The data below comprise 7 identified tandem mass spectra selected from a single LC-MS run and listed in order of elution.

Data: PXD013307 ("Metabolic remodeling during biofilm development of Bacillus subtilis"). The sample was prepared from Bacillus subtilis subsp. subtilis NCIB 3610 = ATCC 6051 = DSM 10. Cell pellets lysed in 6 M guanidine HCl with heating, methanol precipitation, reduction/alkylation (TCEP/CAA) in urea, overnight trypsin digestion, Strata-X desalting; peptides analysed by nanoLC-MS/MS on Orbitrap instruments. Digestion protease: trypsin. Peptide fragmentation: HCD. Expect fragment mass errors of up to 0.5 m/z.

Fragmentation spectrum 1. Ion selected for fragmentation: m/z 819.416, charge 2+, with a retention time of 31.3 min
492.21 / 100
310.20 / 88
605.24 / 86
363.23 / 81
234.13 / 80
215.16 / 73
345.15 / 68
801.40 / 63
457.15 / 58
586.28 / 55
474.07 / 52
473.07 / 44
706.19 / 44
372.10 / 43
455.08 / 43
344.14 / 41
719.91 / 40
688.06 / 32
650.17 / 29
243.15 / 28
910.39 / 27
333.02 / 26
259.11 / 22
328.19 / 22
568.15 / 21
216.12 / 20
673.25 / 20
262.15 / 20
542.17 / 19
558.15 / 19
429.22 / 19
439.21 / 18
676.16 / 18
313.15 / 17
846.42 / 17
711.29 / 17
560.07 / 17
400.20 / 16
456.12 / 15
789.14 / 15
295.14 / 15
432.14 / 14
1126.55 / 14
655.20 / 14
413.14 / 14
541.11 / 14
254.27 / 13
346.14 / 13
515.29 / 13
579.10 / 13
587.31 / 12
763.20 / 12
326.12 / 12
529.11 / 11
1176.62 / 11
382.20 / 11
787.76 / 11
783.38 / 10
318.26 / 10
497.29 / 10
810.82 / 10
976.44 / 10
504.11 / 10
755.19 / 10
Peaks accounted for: y13(2+) at 719.91 | y6 at 650.17 | y8 at 910.39 | y3 at 333.02 | y2 at 262.15 | y4 at 432.14 | y10 at 1126.55 | y5 at 579.10 | y7 at 763.20 | y7(2+) at 382.20
Proposed peptides: {"AKPTNSEFIAM(ox)VADK": "90%"}

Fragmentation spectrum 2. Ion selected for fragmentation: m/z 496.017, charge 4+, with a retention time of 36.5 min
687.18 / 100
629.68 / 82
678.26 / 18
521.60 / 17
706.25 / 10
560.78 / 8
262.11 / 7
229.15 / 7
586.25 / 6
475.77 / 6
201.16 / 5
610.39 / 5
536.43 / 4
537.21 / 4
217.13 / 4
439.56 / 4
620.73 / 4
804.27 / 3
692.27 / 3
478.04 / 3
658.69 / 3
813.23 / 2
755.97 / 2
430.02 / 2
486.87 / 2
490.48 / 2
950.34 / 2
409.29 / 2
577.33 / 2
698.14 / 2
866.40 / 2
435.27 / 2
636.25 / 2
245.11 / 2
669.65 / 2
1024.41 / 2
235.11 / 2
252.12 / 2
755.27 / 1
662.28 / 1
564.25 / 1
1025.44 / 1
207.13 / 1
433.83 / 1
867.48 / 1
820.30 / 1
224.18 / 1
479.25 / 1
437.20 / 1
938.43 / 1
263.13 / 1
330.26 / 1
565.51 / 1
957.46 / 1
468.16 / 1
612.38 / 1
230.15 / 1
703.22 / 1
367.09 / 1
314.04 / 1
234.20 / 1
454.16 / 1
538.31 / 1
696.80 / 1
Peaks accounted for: y13(2+) at 706.25 | b2 at 262.11 | y15(3+) at 536.43 | y15(2+) at 804.27
Proposed peptides: {"FNIPVSGTHAHALVQAYR": "90%"}

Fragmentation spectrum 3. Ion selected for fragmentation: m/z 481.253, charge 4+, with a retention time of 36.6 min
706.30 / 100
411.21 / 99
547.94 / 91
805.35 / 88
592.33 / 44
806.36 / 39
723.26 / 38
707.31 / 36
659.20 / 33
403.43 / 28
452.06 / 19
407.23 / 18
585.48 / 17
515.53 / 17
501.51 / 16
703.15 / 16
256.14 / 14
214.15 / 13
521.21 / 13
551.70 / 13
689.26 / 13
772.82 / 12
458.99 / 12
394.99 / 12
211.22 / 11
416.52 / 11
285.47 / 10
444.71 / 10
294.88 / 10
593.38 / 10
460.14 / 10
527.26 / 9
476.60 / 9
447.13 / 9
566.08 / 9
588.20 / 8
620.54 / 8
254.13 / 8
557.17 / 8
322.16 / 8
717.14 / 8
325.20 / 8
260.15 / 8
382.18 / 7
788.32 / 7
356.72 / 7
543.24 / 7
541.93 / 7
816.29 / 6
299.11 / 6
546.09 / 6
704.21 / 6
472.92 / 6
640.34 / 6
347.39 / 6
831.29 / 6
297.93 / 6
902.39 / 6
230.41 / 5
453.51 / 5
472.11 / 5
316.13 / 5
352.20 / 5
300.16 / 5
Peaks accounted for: y13(3+) at 547.94 | y11(2+) at 723.26 | y10(2+) at 659.20 | y12(3+) at 515.53 | y8(2+) at 501.51 | y5 at 703.15 | y12(2+) at 772.82 | y4(2+) or b6-H2O(2+) at 294.88 | y9(2+) at 566.08 | y4 at 588.20 | a3 at 254.13 | y2 at 322.16 | y5 13C at 704.21 | y6 at 831.29 | y7 at 902.39 | y5(2+) at 352.20
Proposed peptides: {"(pyro)-QAVPVKWEVAKDEHFR": "99%"}

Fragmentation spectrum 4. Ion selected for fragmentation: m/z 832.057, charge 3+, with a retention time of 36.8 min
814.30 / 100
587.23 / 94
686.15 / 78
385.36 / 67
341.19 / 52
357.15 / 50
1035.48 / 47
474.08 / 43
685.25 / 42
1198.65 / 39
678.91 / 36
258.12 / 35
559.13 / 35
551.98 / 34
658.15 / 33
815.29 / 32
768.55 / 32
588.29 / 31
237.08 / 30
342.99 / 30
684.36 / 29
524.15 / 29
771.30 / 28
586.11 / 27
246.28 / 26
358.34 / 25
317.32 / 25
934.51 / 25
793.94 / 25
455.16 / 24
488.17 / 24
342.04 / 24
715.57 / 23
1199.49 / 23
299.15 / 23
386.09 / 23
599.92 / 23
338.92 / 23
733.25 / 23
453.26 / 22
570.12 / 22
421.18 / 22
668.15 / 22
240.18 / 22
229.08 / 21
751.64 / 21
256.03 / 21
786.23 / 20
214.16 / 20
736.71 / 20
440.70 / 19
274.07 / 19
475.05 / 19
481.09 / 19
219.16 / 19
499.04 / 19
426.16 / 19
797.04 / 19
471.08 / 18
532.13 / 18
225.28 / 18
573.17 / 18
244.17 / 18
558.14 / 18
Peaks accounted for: y3 at 385.36 | b3-H2O at 357.15 | y9 at 1035.48 | y10 at 1198.65 | y12(2+) at 678.91 | y6 at 684.36 | y7 at 771.30 | y8 at 934.51 | y14(2+) at 793.94 | y10 13C at 1199.49 | y10(2+) at 599.92 | b2-H2O at 256.03 | y13(2+) at 736.71 | b2 at 274.07
Proposed peptides: {"WSTYEQIDDSAYTYSNGKPIR": "99%"}

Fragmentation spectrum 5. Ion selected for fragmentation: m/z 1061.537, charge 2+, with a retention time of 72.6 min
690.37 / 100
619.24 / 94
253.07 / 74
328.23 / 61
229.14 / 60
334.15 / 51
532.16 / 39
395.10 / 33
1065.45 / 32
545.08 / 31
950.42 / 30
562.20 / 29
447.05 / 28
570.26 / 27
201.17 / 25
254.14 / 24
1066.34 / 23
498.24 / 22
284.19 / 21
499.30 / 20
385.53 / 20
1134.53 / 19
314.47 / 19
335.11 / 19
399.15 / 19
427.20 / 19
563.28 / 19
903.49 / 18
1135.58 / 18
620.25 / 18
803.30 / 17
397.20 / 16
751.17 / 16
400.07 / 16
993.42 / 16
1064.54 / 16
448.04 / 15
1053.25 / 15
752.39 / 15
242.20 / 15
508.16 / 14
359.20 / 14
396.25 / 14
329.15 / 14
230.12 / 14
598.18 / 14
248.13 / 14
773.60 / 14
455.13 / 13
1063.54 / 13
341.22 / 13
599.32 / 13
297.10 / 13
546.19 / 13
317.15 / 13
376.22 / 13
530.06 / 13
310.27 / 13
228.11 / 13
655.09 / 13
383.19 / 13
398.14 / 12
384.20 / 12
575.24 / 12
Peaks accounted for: b2 at 334.15 | y10(2+) at 532.16 | y3 at 395.10 | b4 at 562.20 | b3 at 447.05 | y11 at 1134.53 | y7 at 751.17 | y4 at 508.16 | y2 at 248.13 | y10 at 1063.54
Proposed peptides: {"WM(ox)LDPDDVAAQITAAIFTK": "90%"}

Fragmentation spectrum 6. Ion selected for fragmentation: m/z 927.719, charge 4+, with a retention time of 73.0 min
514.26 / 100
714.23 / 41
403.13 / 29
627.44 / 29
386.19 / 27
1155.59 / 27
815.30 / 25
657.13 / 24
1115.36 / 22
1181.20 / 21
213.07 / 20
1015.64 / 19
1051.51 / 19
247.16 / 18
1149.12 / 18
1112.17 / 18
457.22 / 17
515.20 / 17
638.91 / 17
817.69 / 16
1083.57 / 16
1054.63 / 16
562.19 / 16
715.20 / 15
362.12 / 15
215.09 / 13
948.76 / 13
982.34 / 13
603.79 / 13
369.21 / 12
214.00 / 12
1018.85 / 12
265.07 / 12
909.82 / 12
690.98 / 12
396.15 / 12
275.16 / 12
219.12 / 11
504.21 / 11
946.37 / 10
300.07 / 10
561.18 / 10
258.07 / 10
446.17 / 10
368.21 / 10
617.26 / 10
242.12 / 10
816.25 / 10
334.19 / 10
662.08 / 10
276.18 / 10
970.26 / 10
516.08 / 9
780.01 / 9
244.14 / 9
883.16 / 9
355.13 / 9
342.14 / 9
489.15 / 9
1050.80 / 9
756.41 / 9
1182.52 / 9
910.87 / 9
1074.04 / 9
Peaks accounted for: y5 at 514.26 | y7 at 714.23 | y6 at 627.44 | y3 at 386.19 | y8 at 815.30 | b2 at 247.16 | y4 at 457.22 | y5 13C at 515.20 | y7 13C at 715.20 | b3 at 362.12 | a2 at 219.12 | y3-H2O at 368.21 | y8 13C at 816.25 | a3 at 334.19 | y20(2+) at 1074.04
Proposed peptides: {"VFDVEEAGKTDEEIALEGIDKLSAFWTSLGAPNR": "90%"}

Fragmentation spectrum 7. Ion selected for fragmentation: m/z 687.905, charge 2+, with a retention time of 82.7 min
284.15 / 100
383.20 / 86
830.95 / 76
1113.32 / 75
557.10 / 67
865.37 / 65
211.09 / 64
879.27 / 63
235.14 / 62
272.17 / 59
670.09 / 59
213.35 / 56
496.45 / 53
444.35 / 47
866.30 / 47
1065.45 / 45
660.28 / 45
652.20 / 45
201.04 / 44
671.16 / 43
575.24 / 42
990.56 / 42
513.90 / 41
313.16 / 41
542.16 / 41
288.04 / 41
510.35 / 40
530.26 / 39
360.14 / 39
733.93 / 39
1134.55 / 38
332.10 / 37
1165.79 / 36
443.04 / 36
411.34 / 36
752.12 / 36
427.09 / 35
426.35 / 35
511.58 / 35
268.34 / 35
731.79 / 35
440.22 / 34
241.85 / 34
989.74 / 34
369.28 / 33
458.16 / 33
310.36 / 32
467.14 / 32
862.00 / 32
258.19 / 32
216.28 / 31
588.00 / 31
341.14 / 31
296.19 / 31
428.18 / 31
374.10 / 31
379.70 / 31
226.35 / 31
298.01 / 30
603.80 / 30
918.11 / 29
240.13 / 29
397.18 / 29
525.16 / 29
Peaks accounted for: y9 at 865.37 | b2 at 211.09 | y11 at 1065.45 | b5 at 510.35 | y4 at 332.10 | b4 at 411.34 | y8 at 752.12
Proposed peptides: {"IPVTVLSGYLGAGK": "90%"}